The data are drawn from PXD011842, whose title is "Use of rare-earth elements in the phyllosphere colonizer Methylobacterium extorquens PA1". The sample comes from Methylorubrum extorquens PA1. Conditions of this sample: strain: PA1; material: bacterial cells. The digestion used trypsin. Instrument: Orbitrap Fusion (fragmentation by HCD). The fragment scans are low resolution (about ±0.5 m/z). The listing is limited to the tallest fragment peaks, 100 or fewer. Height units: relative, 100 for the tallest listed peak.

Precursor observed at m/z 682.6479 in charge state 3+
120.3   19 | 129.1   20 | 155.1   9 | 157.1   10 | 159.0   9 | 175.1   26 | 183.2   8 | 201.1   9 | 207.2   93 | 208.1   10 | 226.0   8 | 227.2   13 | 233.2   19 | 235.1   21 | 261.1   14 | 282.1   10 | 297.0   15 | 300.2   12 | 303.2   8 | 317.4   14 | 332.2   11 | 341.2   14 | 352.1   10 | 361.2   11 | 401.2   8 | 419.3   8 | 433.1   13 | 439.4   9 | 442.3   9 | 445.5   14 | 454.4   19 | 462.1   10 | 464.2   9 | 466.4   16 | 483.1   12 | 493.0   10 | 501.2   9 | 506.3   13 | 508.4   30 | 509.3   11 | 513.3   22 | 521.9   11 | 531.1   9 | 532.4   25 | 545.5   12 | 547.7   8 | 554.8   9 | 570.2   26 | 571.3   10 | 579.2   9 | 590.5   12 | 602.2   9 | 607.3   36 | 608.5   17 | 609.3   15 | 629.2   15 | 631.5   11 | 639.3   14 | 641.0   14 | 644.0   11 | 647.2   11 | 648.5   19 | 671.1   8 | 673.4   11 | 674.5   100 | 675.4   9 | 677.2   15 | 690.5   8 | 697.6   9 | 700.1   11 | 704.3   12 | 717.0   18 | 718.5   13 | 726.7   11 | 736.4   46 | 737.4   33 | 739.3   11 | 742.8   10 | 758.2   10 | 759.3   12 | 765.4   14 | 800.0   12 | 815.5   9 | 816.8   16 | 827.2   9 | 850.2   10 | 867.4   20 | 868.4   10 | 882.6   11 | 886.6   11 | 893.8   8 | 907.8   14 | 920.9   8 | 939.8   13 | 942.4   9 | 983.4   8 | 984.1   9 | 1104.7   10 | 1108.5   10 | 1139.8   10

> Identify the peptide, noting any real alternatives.
SFDTDKALDDAMEVFWR
Posterior probability: 99%

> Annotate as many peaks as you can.
mz,ion
207.2,a2
736.4,y5
607.3,y4
508.4,y3
175.1,y1
235.1,b2
867.4,y6
608.5,y4 isotope
765.4,b7
433.1,b4-H2O
590.5,b11^2+
509.3,y3 isotope
361.2,y2
1108.5,b10
868.4,y6 isotope
157.1,y1-H2O
554.8,b10^2+

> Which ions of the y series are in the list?
y1, y2, y3, y4, y5 and y6.

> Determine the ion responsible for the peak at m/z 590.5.
m/z 590.5 is labelled b11^2+, which refers to the first 11 residues (SFDTDKALDDA), charge 2+.

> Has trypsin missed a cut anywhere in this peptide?
n = 1; after K6.

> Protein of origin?
TetR/AcrR family transcriptional regulator (KEC54_25170, A0AAX3WG54), residues 8 to 24 (shared; other genes: 2).